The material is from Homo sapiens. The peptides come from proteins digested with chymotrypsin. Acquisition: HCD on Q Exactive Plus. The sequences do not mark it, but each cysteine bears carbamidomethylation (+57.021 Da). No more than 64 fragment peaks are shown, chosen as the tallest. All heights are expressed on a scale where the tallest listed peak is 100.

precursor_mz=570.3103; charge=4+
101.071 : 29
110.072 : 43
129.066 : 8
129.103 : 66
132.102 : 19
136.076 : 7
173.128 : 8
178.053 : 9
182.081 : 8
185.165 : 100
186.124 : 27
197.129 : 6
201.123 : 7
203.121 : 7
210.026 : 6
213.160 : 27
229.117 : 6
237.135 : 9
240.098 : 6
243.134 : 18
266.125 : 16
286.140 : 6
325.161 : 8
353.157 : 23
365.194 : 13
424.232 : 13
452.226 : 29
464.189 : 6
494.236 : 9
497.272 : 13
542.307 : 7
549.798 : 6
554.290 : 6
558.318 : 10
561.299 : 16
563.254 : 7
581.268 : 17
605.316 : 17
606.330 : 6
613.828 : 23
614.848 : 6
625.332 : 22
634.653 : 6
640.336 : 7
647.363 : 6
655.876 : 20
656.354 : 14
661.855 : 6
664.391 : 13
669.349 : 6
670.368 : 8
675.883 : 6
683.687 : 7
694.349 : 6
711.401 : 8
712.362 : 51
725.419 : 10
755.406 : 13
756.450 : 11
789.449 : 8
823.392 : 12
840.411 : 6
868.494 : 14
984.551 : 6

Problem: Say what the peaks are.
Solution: 101.071 (Imm-Q); 110.072 (Imm-H); 129.066 (int(GA)); 132.102 (y1); 173.128 (int(SI-CO)); 185.165 (a2); 186.124 (int(GK)); 201.123 (int(SI)); 213.160 (b2); 229.117 (int(VE)); 237.135 (int(HV)); 243.134 (y2-H2O); 266.125 (int(GAH)); 353.157 (int(SGAH)); 365.194 (int(GAHV)); 497.272 (y4); 542.307 (b11(2+)); 625.332 (y6); 640.336 (b19(3+)); 647.363 (b13-NH3(2+)); 655.876 (b13(2+)); 694.349 (y7-H2O); 712.362 (y7); 755.406 (b8); 823.392 (y8-NH3); 840.411 (y8); 868.494 (b9)

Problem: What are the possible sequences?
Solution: VIGKGGENIKSINQQSGAHVEL
Reliability: confident, 99%

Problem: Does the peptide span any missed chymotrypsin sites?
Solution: Missed sites: 0.

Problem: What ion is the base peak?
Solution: The ion observed at m/z 185.165 is a2. It represents the first 2 residues (VI), charge 1+, minus CO.

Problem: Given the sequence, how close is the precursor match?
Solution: From the calculated m/z, 570.3092, an error of +1.9 ppm follows.